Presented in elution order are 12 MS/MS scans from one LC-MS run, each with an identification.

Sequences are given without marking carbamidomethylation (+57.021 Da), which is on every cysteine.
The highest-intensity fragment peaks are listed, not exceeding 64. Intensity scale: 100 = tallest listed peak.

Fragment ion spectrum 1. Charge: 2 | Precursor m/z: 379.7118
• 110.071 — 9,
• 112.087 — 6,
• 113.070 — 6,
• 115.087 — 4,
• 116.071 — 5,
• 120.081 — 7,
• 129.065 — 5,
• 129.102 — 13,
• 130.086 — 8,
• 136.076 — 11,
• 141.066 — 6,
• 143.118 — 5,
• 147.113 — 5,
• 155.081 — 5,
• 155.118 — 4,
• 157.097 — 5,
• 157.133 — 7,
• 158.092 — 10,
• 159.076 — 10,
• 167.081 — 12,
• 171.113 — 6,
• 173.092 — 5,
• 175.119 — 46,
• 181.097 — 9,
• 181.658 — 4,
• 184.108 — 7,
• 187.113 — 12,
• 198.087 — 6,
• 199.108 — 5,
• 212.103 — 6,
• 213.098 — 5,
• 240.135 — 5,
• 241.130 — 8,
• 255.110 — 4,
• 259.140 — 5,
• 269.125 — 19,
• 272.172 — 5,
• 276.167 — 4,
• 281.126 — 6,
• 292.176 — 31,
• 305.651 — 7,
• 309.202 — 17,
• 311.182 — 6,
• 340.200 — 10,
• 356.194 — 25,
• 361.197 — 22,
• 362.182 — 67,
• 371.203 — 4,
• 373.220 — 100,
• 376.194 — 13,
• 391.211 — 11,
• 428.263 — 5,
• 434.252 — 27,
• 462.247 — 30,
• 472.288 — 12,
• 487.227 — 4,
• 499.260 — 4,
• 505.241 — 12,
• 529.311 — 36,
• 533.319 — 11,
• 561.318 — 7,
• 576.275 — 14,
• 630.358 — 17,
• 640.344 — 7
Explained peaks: y(1) +R 175.119 | y(2) +T 276.167 | y(3) +P 373.220 | y(4) +V 472.288 | y(5) +G 529.311 | y(6) +T 630.358 | b(2) +GA 129.065 | y(1)-NH3 158.092 | y(2)-NH3 259.140 | y(3)-NH3 356.194 | b(3)-H2O 212.103 | b(4)-H2O 269.125 | precursor-NH3 2+ 371.203 | imm(R-NH3) 112.087
Sequences that fit:
1. GATGVPTR | 0.99
Backbone bonds with an ion: 6 of 7
Another precursor seems to contribute: RAYAVAESNR (3+, m/z 379.53): y(3) 376.194 | b(3) 391.211 | b(4) 462.247 | b(5) 561.318 | y(5) 576.275

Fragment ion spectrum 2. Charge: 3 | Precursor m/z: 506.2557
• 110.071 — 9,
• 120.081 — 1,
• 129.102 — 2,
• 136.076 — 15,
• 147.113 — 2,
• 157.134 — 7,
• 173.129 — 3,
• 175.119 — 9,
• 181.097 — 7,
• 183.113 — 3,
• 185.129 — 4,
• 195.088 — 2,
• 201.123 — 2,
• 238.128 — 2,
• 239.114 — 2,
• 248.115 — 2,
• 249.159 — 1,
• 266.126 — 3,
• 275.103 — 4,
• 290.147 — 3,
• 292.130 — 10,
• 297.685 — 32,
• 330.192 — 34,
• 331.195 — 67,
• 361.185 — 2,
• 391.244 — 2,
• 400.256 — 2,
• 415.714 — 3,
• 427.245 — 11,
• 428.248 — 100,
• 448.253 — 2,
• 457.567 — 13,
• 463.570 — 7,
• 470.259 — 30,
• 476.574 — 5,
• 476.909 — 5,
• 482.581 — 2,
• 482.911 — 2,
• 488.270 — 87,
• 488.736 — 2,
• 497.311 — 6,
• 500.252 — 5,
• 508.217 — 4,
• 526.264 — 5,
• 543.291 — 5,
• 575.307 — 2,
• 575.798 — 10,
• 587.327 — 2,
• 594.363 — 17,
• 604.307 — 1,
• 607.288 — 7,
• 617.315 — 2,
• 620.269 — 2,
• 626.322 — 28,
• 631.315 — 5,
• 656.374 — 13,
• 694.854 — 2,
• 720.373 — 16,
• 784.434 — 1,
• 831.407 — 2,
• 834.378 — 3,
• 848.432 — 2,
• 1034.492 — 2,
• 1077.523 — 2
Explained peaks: y(1) +R 175.119 | y(2) +D 290.147 | y(8) 2+ 526.264 | y(9) 2+ +V 575.798 | y(10) 2+ +T 626.322 | y(11) 2+ +H 694.854 | y(11) 3+ 463.570 | y(12) 3+ +G 482.581 | b(3) +AGH 266.126 | y(6)-NH3 834.378 | y(8)-NH3 1034.492 | y(10)-H2O 2+ 617.315 | b(3)-H2O 248.115 | a(3) 238.128 | precursor-H2O 3+ 500.252 | imm(H) 110.071 | imm(F) 120.081 | y(12) 3+ isotope 482.911
Sequences that fit:
1. AGHTVTVFEREDR | 0.90
Backbone bonds with an ion: 7 of 12
Another precursor seems to contribute: YQIVM(+15.99)GER (2+, m/z 506.25): b(2) 292.130 | y(3) 361.185 | y(4) 508.217 | y(5) 607.288 | y(6) 720.373 | y(7) 848.432

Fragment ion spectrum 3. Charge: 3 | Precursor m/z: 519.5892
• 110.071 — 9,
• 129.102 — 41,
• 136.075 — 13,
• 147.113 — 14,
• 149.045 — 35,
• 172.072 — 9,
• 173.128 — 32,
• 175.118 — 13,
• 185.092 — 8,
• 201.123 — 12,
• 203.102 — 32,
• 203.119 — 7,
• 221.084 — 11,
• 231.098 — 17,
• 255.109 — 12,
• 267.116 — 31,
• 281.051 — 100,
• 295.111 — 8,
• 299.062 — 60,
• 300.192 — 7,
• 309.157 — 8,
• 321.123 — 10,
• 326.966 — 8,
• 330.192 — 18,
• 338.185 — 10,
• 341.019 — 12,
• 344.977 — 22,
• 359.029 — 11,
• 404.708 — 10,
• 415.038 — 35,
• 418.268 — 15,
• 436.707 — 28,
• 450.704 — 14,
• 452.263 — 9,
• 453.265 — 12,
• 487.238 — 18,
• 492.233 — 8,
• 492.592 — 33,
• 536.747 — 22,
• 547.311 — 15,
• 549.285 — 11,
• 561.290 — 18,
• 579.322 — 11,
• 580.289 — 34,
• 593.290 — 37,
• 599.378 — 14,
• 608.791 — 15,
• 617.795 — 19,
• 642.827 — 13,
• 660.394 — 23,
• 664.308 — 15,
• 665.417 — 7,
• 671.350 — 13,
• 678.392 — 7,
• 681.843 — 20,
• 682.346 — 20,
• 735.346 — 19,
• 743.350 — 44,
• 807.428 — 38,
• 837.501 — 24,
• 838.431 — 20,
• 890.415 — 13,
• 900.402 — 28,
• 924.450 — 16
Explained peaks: y(1) +R 175.118 | y(5) 549.285 | y(6) +D 664.308 | y(7) +A 735.346 | y(8) 2+ +H 436.707 | y(10) 2+ +AE 536.747 | y(11) 2+ +L 593.290 | y(12) 2+ +V 642.827 | b(2) +GN 172.072 | y(7)-CH4SO 671.350 | y(8)-CH4SO 2+ 404.708 | y(11)-CH4SO 2+ 561.290 | b(3)-H2O 255.109 | imm(H) 110.071
Sequences that fit:
1. GNTVLAEHADGGM(+15.99)LR | 0.90
Backbone bonds with an ion: 9 of 14
Another precursor seems to contribute: TEM(+15.99)LETGLK (2+, m/z 519.26): y(1) 147.113 | b(2) 231.098 | y(4) 418.268 | y(5) 547.311 | y(6) 660.394 | y(7) 807.428

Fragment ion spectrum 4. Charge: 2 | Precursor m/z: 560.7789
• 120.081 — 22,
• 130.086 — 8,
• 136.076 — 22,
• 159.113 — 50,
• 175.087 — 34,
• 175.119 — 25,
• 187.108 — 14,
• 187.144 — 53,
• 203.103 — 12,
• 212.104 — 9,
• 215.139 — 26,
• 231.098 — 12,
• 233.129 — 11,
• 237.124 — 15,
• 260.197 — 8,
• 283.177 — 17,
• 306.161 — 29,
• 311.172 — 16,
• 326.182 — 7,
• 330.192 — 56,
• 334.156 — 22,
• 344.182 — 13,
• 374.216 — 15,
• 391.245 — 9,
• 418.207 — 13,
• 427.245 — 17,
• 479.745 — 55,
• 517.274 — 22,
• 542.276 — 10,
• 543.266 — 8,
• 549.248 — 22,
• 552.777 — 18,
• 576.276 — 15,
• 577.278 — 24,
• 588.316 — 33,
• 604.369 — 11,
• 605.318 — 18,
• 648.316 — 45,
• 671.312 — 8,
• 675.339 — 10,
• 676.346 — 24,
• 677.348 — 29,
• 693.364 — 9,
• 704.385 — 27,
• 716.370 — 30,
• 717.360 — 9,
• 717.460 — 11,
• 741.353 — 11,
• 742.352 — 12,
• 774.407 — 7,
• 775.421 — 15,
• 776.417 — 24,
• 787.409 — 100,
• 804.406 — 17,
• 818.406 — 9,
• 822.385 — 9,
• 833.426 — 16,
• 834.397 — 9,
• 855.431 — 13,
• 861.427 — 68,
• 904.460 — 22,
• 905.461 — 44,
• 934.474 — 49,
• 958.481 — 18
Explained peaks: y(1) +R 175.119 | y(5) 517.274 | y(6) +A 588.316 | y(7) +Q 716.370 | y(8) +A 787.409 | b(2) +FW 334.156 | y(3)-NH3 326.182 | a(2) 306.161 | imm(F) 120.081
Sequences that fit:
1. FWAQASSPAR | 0.99
Backbone bonds with an ion: 5 of 9
Another precursor seems to contribute: YPGGVVMAGDR (2+, m/z 561.27): y(4) 418.207 | y(5) 549.248 | y(6) 648.316 | y(8) 804.406 | y(9) 861.427 | y(10) 958.481

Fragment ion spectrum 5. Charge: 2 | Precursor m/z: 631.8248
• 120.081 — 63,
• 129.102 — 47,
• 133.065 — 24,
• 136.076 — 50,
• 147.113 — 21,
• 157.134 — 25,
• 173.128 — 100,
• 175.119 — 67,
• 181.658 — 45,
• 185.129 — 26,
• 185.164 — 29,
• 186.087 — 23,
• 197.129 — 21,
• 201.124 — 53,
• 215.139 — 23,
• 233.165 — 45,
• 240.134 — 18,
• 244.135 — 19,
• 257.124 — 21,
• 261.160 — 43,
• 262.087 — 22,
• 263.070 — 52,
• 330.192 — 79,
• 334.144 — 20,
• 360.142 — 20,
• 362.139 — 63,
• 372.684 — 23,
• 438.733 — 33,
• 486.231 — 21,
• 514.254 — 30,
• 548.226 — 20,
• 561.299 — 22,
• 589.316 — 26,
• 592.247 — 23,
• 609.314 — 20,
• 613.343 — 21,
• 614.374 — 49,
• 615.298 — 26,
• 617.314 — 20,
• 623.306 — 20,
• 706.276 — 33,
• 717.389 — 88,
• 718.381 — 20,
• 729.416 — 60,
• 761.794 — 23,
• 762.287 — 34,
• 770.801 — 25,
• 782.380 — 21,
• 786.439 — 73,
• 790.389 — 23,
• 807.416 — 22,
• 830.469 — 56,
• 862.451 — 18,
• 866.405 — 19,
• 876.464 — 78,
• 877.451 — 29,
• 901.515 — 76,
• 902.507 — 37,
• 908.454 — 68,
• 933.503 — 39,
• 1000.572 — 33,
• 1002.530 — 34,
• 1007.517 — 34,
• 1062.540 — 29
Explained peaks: y(1) +R 175.119 | y(5) 561.299 | y(7) +GV 717.389 | y(8) +L 830.469 | y(9) +A 901.515 | y(10) +V 1000.572 | b(2) +M(+15.99)D 263.070 | b(3) +V 362.139 | a(3) 334.144 | precursor-NH3 2+ 623.306
Sequences that fit:
1. M(+15.99)DVALGVAVTDR | 0.99
Backbone bonds with an ion: 6 of 11

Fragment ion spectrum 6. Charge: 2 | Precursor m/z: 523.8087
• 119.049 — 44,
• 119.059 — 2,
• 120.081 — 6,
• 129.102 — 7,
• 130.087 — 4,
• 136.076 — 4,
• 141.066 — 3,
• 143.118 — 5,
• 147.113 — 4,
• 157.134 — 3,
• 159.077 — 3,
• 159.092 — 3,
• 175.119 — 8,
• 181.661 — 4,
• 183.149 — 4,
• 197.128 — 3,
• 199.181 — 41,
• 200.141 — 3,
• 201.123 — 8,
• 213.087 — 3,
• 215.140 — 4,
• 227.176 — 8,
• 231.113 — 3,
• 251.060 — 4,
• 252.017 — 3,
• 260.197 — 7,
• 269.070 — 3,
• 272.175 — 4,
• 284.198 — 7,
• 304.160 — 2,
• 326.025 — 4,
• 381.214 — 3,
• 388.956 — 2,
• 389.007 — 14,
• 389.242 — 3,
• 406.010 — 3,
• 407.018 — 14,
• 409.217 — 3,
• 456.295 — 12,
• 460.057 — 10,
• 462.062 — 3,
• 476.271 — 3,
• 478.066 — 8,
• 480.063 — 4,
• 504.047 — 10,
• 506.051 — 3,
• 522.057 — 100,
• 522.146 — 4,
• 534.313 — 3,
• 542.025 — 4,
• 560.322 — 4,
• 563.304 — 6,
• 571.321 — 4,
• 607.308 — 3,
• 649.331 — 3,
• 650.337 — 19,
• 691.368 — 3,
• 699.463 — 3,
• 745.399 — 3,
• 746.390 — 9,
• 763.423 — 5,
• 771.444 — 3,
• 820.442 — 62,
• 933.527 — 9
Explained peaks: y(1) +K 147.113 | y(2) +L 260.197 | y(3) +E 389.242 | y(4) +S 476.271 | y(5) +S 563.304 | y(6) +S 650.337 | y(7) +L 763.423 | y(8) +G 820.442 | y(9) +L 933.527 | b(2) +LL 227.176 | b(3) +G 284.198 | y(1)-H2O 129.102 | y(1)-NH3 130.087 | y(7)-NH3 746.390 | a(2) 199.181
Sequences that fit:
1. LLGLSSSELK | 0.99
Backbone bonds with an ion: 9 of 9

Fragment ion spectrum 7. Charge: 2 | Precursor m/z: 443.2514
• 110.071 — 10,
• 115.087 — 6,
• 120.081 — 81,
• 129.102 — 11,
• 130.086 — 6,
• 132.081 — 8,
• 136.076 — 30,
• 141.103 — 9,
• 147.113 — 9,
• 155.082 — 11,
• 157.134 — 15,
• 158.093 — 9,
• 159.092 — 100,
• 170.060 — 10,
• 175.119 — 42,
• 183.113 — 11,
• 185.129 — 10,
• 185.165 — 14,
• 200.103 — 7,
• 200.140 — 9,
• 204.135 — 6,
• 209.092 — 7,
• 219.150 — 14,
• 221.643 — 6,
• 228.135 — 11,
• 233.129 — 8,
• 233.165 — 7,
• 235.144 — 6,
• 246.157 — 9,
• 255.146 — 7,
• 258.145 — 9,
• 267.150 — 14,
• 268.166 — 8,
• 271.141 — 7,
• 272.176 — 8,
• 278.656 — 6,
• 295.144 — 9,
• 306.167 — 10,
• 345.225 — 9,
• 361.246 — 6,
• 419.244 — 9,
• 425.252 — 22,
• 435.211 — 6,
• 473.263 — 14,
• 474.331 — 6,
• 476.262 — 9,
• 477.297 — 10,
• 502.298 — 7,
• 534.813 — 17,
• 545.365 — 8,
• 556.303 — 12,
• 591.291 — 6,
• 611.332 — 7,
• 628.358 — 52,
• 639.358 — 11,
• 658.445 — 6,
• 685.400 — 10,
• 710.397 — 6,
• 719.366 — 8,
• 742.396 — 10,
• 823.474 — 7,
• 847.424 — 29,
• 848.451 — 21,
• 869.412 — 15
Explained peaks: y(1) +R 175.119 | y(3) +GL 345.225 | y(4) 2+ +P 221.643 | y(5) +W 628.358 | b(3) +SGL 258.145 | y(1)-NH3 158.093 | y(4)-NH3 425.252 | y(5)-NH3 611.332 | y(5)-NH3 2+ 306.167 | int(PGL) 268.166 | imm(W) 159.092
Sequences that fit:
1. SGLWPGLR | 0.98
Backbone bonds with an ion: 4 of 7

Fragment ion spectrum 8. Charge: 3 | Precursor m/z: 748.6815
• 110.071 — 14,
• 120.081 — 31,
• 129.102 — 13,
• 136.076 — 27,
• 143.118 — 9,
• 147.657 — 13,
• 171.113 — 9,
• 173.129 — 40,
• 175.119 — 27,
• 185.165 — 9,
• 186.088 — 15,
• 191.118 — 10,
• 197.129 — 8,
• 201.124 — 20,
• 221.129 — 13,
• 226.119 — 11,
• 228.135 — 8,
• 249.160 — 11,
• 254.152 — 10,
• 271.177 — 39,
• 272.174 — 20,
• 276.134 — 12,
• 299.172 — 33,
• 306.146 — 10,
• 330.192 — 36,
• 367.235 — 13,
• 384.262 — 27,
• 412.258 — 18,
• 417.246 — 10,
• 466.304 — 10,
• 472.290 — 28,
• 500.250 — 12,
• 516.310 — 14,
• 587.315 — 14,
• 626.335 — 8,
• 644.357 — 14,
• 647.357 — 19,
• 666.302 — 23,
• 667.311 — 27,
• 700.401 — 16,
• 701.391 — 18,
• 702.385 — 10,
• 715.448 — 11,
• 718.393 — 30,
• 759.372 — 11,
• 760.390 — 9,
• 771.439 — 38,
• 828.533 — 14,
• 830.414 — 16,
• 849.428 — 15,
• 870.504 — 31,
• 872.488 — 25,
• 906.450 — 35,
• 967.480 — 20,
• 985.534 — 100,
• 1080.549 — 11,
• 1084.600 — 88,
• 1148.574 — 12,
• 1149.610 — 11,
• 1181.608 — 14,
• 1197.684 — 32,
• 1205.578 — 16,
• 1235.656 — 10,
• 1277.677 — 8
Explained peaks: y(1) +R 175.119 | y(3) +IE 417.246 | y(4) +V 516.310 | y(5) +M 647.357 | y(6) +A 718.393 | y(7) +M 849.428 | y(8) +G 906.450 | y(11) +GGQ 1148.574 | y(12) +G 1205.578 | b(3) +TFG 306.146 | a(2) 221.129 | imm(F) 120.081
Sequences that fit:
1. TFGLETMCVGGGQGMAMVIER | 0.99
Backbone bonds with an ion: 10 of 20

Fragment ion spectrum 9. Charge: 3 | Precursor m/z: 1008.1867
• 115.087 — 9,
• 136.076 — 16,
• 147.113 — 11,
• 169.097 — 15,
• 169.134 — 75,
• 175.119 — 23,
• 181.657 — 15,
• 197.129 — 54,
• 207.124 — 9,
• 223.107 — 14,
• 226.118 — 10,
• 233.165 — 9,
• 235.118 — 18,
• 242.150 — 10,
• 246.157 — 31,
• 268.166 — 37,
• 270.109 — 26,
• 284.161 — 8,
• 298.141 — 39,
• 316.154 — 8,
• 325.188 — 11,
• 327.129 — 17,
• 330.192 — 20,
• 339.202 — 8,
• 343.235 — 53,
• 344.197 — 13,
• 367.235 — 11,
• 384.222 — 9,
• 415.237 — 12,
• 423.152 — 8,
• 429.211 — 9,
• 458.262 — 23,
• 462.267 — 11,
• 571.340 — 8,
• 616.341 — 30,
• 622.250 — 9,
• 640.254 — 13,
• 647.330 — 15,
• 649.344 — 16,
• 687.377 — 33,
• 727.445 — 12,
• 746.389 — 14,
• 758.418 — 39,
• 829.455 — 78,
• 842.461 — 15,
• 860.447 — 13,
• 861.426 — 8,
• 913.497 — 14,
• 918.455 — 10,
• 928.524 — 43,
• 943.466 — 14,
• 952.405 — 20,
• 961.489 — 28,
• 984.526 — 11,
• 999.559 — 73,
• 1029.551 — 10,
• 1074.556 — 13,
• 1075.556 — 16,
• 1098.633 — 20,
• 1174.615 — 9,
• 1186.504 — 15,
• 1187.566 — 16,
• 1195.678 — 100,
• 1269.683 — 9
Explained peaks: y(1) +R 175.119 | y(2) +A 246.157 | y(6) 616.341 | y(7) +A 687.377 | y(7) 2+ 344.197 | y(8) +A 758.418 | y(9) +A 829.455 | y(9) 2+ 415.237 | y(10) +V 928.524 | y(11) +A 999.559 | y(12) +V 1098.633 | y(13) +P 1195.678 | y(21) 2+ 961.489 | b(4) 325.188 | y(4)-NH3 429.211 | y(19)-H2O 2+ 860.447 | int(AP) 169.097 | int(VP-CO) 169.134 | int(VP) 197.129 | int(PH-CO) 207.124 | int(PGA) 226.118 | int(PH) 235.118 | int(AVA) 242.150 | int(PVA) 268.166 | int(PGD) 270.109 | int(GPGD) 327.129 | int(PVAV) 367.235 | int(PVFAPH) 649.344
Sequences that fit:
1. AGVPVFAPHPGASPESGPGDPVAVAAAGLAEAR | 0.90
Backbone bonds with an ion: 12 of 32
Another precursor seems to contribute: VSELPAGHGLNVNTLSYGDLAADGVIDPVK (3+, m/z 1007.86): y(1) 147.113 | y(3) 343.235 | y(4) 458.262 | y(8) 842.461 | y(9) 913.497 | b(11) 1075.556

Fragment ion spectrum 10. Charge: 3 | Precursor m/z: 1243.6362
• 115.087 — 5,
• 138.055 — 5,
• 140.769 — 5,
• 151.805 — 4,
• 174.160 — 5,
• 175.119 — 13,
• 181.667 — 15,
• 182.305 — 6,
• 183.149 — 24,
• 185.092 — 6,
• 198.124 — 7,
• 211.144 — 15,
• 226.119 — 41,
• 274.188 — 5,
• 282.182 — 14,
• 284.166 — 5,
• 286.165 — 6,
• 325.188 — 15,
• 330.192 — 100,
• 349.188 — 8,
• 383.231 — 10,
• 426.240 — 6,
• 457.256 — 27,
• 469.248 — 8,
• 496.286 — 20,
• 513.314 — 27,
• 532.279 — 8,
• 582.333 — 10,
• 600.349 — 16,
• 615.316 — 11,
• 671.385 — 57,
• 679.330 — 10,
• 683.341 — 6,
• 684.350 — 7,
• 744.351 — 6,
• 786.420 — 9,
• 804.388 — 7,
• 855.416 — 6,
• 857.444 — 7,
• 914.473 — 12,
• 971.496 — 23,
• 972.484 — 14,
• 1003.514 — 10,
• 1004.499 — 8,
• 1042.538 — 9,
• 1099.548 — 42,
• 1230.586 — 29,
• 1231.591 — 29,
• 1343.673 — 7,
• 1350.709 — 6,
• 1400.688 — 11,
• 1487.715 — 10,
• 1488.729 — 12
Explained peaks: y(1) +R 175.119 | y(4) +PQL 513.314 | y(5) +S 600.349 | y(6) +A 671.385 | y(7) +D 786.420 | y(8) +A 857.444 | y(9) +G 914.473 | y(10) +G 971.496 | y(11) +A 1042.538 | y(12) +G 1099.548 | y(13) +M 1230.586 | y(14) +I 1343.673 | y(15) +G 1400.688 | y(16) +S 1487.715 | b(2) +LP 211.144 | b(5) +SFS 532.279 | y(4)-NH3 496.286 | y(5)-H2O 582.333 | b(10)-H2O 1003.514 | a(2) 183.149 | int(PS) 185.092 | int(QP-CO) 198.124 | int(QP) 226.119 | int(PLA) 282.182 | int(PQV) 325.188 | int(PLAT) 383.231 | y(13) isotope 1231.591 | y(16) isotope 1488.729
Sequences that fit:
1. LPSFSLTSTSITDGQPLATPQVSGIMGAGGADASPQLR | 0.90
Backbone bonds with an ion: 16 of 37

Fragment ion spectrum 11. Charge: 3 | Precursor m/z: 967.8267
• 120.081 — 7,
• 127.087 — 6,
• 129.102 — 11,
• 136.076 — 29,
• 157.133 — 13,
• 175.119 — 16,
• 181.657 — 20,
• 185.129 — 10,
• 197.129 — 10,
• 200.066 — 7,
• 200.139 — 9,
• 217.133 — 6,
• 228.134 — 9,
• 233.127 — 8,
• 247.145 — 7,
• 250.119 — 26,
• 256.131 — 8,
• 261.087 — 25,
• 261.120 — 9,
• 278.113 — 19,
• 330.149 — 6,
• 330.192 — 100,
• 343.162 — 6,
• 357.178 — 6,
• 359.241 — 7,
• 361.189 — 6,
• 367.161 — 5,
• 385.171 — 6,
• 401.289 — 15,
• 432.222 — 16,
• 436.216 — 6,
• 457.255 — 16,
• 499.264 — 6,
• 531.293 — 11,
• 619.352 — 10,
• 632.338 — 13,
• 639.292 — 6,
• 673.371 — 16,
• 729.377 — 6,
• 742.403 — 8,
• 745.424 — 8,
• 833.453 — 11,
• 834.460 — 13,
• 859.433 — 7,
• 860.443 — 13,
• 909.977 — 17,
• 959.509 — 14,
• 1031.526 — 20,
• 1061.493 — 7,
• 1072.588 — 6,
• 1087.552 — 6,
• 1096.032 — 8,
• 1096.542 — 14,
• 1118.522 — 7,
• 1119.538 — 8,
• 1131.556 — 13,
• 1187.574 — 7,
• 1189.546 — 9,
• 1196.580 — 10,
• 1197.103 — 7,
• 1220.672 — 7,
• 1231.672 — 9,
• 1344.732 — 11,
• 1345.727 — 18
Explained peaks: y(1) +R 175.119 | y(3) +LL 401.289 | y(6) +PED 742.403 | y(10) 2+ 619.352 | y(14) 2+ 859.433 | y(15) 2+ +T 909.977 | y(18) 2+ +GAD 1031.526 | y(19) 2+ +E 1096.032 | y(20) 2+ +A 1131.556 | b(2) +AL 185.129 | y(10)-NH3 1220.672 | y(21)-NH3 2+ 1187.574 | a(2) 157.133 | int(NLE) 357.178 | imm(F) 120.081 | y(19) 2+ isotope 1096.542
Sequences that fit:
1. ALVNLEAEGADTFFGEPELRPEDLLR | 0.90
Backbone bonds with an ion: 10 of 25

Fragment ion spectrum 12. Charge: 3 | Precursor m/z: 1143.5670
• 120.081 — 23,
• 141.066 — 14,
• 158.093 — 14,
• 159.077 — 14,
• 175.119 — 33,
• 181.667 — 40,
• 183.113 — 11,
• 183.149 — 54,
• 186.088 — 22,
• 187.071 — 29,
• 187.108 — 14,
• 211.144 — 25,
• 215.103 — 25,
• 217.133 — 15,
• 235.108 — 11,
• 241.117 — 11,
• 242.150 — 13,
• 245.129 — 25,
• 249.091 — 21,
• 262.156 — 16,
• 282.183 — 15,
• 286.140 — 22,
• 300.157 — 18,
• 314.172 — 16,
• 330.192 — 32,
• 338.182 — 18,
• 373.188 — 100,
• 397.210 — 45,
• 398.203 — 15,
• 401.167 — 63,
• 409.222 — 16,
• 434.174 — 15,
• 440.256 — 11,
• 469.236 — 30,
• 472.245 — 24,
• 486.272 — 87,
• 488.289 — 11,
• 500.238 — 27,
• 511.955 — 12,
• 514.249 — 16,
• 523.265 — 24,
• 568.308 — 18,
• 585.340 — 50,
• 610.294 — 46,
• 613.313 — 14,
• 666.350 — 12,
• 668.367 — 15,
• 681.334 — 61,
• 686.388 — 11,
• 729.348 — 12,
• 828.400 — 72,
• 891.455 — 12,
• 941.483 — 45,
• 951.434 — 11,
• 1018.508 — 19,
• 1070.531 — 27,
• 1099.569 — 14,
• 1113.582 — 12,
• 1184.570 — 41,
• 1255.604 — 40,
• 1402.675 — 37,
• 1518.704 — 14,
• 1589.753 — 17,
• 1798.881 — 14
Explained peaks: y(1) +R 175.119 | y(2) +Y 338.182 | y(3) +A 409.222 | y(4) +N 523.265 | y(5) +S 610.294 | y(6) +A 681.334 | y(7) +F 828.400 | y(8) +L 941.483 | y(9) +E 1070.531 | y(10) +N 1184.570 | y(11) +A 1255.604 | y(12) +F 1402.675 | y(16) 1798.881 | b(2) +GE 187.071 | b(3) +V 286.140 | b(4) +D 401.167 | b(5) +V 500.238 | b(6) +L 613.313 | y(1)-NH3 158.093 | a(2) 159.077 | int(LP-CO) 183.149 | int(GQ) 186.088 | int(VD-CO) 187.108 | int(LP) 211.144 | int(VD) 215.103 | int(PF-CO) 217.133 | int(AY) 235.108 | int(QL) 242.150 | int(PF) 245.129 | int(TM(+15.99)) 249.091 | int(PIA) 282.183 | int(IAD) 300.157 | int(VDV) 314.172 | int(PFQ) 373.188 | int(PIAD) 397.210 | int(TM(+15.99)GQ) 434.174 | int(LPFQ) 486.272 | int(FQLV) 488.289 | int(PFQLV) 585.340 | int(PFQLVT) 686.388 | imm(F) 120.081
Sequences that fit:
1. GEVDVLPFQLVTM(+15.99)GQPIADFANELFASNAYR | 0.99
Backbone bonds with an ion: 18 of 30

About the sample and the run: Source organism: Mycobacterium tuberculosis H37Rv. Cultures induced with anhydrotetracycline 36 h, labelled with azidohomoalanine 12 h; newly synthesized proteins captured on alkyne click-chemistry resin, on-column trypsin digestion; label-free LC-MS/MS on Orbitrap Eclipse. Proteolysis: trypsin. Mass spectrometer used: Orbitrap Eclipse.